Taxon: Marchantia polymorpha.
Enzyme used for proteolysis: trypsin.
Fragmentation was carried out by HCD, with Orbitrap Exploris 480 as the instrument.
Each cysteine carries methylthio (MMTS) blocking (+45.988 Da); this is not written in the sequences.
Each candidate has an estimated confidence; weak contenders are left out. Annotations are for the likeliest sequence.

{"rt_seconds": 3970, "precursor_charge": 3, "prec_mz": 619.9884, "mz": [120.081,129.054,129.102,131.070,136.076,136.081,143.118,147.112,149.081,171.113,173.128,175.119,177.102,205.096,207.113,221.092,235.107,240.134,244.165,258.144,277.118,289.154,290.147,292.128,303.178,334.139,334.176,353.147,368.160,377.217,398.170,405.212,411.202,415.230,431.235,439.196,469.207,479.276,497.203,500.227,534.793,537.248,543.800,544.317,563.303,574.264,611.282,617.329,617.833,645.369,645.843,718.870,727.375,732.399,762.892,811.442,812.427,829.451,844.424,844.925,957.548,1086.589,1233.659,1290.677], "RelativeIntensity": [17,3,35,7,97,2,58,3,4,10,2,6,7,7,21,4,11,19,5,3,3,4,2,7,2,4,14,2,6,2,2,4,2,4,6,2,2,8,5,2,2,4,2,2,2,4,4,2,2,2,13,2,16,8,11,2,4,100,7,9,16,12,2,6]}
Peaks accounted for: 175.119 y1, 303.178 y2, 431.235 y3, 544.317 y4, 645.369 y5, 732.399 y6, 829.451 y7, 415.230 y7²⁺, 957.548 y8, 479.276 y8²⁺, 1086.589 y9, 543.800 y9²⁺, 1233.659 y10, 617.329 y10²⁺, 1290.677 y11, 645.843 y11²⁺, 727.375 y12²⁺, 762.892 y13²⁺, 844.424 y14²⁺, 171.113 b2, 334.176 b3, 405.212 b4, 811.442 y7-H2O, 812.427 y7-NH3, 534.793 y9-H2O²⁺, 143.118 a2, 377.217 a4, 177.102 GF-CO internal, 205.096 GF internal, 207.113 YA-CO internal, 221.092 YG internal, 235.107 YA internal, 240.134 EK-H2O internal, 258.144 EK internal, 277.118 FE internal, 292.128 AYG internal, 334.139 GFE internal, 368.160 YGF internal, 398.170 YAY internal, 439.196 AYGF internal, 497.203 YGFE internal, 120.081 immonium F, 136.076 immonium Y, 617.833 y10²⁺ 13C, 844.925 y14²⁺ 13C
Candidates, best first:
1. GIYAYGFEKPSTIQQR [99%]
Modified residues: none
Elemental formula: C85H128N22O25
Matched intensity: 86%
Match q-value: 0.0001
From protein: RNA helicase (AXG93_3661s1020, A0A176VKJ8)
Species: Marchantia polymorpha
Observed mass: 1856.943 Da